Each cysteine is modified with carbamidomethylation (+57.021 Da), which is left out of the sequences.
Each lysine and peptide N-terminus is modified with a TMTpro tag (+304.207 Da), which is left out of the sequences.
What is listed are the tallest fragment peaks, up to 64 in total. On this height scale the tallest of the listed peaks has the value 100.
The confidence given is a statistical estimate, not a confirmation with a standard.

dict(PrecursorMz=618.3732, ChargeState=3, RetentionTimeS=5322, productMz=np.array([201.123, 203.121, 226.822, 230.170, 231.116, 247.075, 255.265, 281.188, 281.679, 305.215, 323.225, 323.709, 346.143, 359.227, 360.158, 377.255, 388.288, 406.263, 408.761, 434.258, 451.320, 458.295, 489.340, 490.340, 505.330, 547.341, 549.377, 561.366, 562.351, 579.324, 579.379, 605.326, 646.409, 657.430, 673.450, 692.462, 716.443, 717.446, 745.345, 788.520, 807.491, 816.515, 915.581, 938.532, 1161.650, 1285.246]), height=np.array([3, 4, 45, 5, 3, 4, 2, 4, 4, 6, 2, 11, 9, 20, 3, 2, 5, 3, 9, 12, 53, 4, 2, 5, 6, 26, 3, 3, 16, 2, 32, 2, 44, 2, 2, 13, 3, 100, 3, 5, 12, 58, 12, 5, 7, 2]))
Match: EIVAVVMDLQK
Certainty: 0.99
Formula: C71[13C]14H147N15[15N]4O23S
Calculated mass: 1852.0989 Da
Precursor error: -0.6 ppm
Bonds covered: 10 of 10
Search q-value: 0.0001
Observed mass: 1852.098 Da
Order not fixed by the main ion series: none
Fragment matches: 203.121 (internal VM-CO), 231.116 (internal VM), 247.075 (internal MD), 281.679 (y2-NH3^2+), 305.215 (cleaved tag), 346.143 (internal VMD), 360.158 (internal MDL), 406.263 (a1), 434.258 (b1), 451.320 (y1), 547.341 (b2), 561.366 (y2-H2O), 562.351 (y2-NH3), 579.379 (y2), 646.409 (b3), 692.462 (y3), 717.446 (b4), 788.520 (a5), 807.491 (y4), 816.515 (b5), 915.581 (b6), 938.532 (y5), 1161.650 (b8)

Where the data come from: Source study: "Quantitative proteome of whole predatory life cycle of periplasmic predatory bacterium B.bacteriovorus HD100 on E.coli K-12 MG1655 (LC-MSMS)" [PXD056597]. Origin (species): Bdellovibrio bacteriovorus HD100. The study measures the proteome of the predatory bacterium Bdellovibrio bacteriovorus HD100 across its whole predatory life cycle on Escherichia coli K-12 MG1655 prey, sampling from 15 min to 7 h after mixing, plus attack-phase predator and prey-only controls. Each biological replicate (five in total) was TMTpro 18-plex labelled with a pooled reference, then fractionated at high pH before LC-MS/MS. Peptides were generated by digestion with trypsin. Instrument: Orbitrap Fusion Lumos.